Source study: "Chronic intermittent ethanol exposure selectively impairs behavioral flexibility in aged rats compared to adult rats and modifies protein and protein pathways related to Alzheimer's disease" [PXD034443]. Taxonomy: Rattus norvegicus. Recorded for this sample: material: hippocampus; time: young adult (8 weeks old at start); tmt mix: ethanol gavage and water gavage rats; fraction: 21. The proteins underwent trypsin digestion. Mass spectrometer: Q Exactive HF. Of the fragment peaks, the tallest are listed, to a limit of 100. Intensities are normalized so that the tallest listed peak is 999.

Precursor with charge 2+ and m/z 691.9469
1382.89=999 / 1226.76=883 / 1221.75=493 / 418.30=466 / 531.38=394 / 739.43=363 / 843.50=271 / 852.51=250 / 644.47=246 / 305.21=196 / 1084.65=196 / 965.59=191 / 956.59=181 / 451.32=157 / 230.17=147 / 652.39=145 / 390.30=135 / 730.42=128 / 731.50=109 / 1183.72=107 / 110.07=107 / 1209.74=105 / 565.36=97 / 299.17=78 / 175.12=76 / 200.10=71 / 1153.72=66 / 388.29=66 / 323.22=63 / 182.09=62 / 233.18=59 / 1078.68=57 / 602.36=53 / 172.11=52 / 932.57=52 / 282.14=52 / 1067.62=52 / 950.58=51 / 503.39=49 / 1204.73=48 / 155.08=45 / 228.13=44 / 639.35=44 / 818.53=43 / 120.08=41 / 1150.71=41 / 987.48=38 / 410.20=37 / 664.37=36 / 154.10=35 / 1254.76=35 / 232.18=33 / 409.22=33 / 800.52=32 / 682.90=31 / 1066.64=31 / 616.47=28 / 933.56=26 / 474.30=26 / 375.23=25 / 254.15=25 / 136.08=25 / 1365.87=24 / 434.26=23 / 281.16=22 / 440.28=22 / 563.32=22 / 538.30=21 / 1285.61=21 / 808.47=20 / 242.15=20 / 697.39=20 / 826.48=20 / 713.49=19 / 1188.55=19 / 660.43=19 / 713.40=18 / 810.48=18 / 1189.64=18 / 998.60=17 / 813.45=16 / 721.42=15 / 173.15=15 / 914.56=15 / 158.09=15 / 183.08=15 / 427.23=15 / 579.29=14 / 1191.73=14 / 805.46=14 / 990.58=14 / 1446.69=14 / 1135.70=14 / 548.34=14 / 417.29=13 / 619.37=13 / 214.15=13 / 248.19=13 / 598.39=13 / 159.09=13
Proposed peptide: (tmtpro)-LIISSNK(tmtpro)
Confidence in the match: about even
Close rivals: (tmtpro)-LILSSNK(tmtpro) (about even)
I/L variants: identical fragment masses.
Annotation (top candidate):
  305.21 tag ion
  390.30 a1
  418.30 b1
  451.32 y1
  503.39 a2
  531.38 b2
  548.34 y2-NH3
  565.36 y2
  616.47 a3
  644.47 b3
  652.39 y3
  713.49 b4-H2O
  721.42 y4-H2O
  731.50 b4
  739.43 y4
  800.52 b5-H2O
  818.53 b5
  852.51 y5
  914.56 b6-H2O
  932.57 b6
  965.59 y6
  1382.89 prec